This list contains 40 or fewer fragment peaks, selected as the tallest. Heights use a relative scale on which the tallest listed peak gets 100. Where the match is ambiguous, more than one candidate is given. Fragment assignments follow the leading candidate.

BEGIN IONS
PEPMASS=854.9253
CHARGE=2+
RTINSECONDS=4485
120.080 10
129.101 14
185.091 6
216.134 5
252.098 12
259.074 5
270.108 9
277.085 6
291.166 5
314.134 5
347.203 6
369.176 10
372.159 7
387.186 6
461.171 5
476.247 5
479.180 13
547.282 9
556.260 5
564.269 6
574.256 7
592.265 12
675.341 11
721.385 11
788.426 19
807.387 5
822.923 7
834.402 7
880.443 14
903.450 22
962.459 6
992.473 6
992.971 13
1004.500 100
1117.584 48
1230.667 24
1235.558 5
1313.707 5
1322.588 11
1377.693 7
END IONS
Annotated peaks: 347.203: y3 +TAR; 476.247: y4 +E; 547.282: y5 +A; 675.341: y6 +Q; 788.426: y7 +L; 903.450: y8 +D; 1004.500: y9 +T; 1117.584: y10 +I; 1230.667: y11 +L; 1377.693: y12 +M(ox); 479.180: b4; 592.265: b5 +L; 1313.707: y12-CH4SO; 185.091: b2-H2O; 314.134: b3-H2O; 461.171: b4-H2O; 574.256: b5-H2O; 564.269: a5; 822.923: parent-CH4SO++; 259.074: int EM(ox)-H2O; 277.085: int EM(ox)
Ranked matches: {"TTEM(ox)LITDLQAETAR": "confident"}
Mass error: +0.7 ppm | Cleavages seen: 10 of 14 | Organism: Pisum sativum | Precursor neutral mass: 1707.836 Da | Order taken from the database: T1-E3, T13-R15

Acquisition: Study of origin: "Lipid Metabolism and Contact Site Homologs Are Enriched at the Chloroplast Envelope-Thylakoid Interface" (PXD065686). The sample originates from Lathyrus oleraceus. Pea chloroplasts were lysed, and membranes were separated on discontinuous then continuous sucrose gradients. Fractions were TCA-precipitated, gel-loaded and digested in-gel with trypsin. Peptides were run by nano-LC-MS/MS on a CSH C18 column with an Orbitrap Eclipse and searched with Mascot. Sample conditions: material: chloroplast membrane fraction; extract: sucrose gradient membrane fraction, in-gel tryptic digest. Protein digestion was performed with trypsin. For these measurements the instrument was Orbitrap Eclipse.